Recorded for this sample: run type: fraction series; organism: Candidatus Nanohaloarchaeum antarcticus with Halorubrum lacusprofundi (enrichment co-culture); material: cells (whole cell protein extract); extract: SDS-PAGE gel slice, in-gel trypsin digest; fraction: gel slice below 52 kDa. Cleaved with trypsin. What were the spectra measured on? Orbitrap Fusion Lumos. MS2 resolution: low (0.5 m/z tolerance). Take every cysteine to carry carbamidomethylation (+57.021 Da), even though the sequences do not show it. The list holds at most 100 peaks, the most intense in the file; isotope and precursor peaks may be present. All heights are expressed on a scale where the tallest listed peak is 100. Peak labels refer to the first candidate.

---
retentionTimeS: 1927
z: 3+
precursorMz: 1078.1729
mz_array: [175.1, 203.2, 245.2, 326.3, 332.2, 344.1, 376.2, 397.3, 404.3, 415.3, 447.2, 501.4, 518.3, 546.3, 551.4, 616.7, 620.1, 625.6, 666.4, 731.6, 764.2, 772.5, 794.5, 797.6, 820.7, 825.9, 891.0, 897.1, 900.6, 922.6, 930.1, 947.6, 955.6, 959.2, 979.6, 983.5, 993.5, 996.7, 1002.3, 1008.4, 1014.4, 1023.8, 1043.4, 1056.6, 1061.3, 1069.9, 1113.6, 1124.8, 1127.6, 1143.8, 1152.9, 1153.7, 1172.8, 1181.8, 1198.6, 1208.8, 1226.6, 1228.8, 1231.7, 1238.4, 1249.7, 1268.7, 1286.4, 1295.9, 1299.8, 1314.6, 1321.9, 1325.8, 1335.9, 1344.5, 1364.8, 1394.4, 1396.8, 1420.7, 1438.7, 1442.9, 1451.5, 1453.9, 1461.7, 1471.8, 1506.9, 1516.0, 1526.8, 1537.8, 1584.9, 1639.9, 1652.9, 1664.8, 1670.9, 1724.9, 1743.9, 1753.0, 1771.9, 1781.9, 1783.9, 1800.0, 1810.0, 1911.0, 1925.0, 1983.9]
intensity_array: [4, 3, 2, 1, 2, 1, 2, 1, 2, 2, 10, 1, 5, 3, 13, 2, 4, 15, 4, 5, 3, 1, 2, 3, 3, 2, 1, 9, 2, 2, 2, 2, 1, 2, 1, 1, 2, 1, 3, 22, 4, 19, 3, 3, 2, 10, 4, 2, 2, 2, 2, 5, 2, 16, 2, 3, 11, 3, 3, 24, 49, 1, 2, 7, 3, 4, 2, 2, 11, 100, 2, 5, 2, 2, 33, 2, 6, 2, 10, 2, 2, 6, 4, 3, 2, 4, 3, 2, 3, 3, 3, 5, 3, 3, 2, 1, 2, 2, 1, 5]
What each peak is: b2 at 203.2, b3 at 332.2, b4 at 447.2, a5 at 518.3, b5 at 546.3, y5 at 551.4, y11++ at 625.6, y6 at 666.4, y13++ at 731.6, y7 at 794.5, y8 at 922.6, y17++ at 959.2, y18++ at 1023.8, y22++ at 1181.8, y11-H2O at 1231.7, y23++ at 1238.4, y11 at 1249.7, y24++ at 1295.9, y25-NH3++ at 1335.9, y25++ at 1344.5, b27-H2O++ at 1396.8, y27++ at 1451.5, y13 at 1461.7, y28-H2O++ at 1506.9, y28++ at 1516.0, b17 at 1771.9, b19 at 1983.9
Peptide: AMEDVPDLGGSDERLSVPDPETQKDGAFTR, secure
Chemical formula: C135H214N38O52S; Monoisotopic mass: 3231.4990 Da; Mass error: -0.7 ppm; Share of listed intensity explained: 57%; Observed mass: 3231.497 Da; Stretches of unproven order: A1-M2, G9-D12, R14-V17, P18-D19, P20-T22, G26-R30